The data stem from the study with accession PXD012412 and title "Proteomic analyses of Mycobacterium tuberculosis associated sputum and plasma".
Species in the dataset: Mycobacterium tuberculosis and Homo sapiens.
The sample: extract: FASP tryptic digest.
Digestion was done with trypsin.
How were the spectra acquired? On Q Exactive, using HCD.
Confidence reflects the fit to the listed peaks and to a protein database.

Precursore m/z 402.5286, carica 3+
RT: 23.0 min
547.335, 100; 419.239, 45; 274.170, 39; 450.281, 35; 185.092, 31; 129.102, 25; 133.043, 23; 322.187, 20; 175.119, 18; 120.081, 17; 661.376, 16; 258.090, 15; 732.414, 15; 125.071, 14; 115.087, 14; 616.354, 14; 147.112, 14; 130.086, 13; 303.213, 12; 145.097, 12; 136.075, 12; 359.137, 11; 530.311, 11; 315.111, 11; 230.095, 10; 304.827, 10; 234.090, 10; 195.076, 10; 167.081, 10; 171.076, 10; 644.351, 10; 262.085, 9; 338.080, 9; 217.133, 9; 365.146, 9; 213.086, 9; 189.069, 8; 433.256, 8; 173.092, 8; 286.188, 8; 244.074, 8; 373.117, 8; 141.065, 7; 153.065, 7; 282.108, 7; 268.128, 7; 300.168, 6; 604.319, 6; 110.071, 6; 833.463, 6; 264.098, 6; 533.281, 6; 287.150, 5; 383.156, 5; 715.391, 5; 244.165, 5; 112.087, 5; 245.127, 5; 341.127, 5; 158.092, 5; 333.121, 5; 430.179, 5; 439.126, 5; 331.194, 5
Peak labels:
147.11,y1
303.21,y2
450.28,y3
547.34,y4
274.17,y4²⁺
661.38,y5
331.19,y5²⁺
732.41,y6
833.46,y7
213.09,b2
373.12,b3
129.10,y1-H2O
130.09,y1-NH3
286.19,y2-NH3
433.26,y3-NH3
217.13,y3-NH3²⁺
530.31,y4-NH3
644.35,y5-NH3
715.39,y6-NH3
195.08,b2-H2O
185.09,a2
145.10,TA-CO internal
173.09,TA internal
230.10,PC[+57.0215]-CO internal
234.09,C[+57.0215]T-CO internal
244.07,C[+57.0215]T-H2O internal
245.13,PF internal
258.09,PC[+57.0215] internal
262.09,C[+57.0215]T internal
315.11,C[+57.0215]TA-H2O internal
333.12,C[+57.0215]TA internal
341.13,PC[+57.0215]T-H2O internal
359.14,PC[+57.0215]T internal
112.09,immonium R-NH3
120.08,immonium F
133.04,immonium C(cam)
Putative peptide: DPC[+57.0215]TANPFRK
Posterior probability: 99%
Modifications: carbamidomethylation on C3; Formula: C51H80N16O16S; Monoisotopic mass: 1204.5659 Da; Mass error: -1.6 ppm; Backbone bonds with an ion: 8 of 9; Observed mass: 1204.564 Da; Order not fixed by the main ion series: D1-P2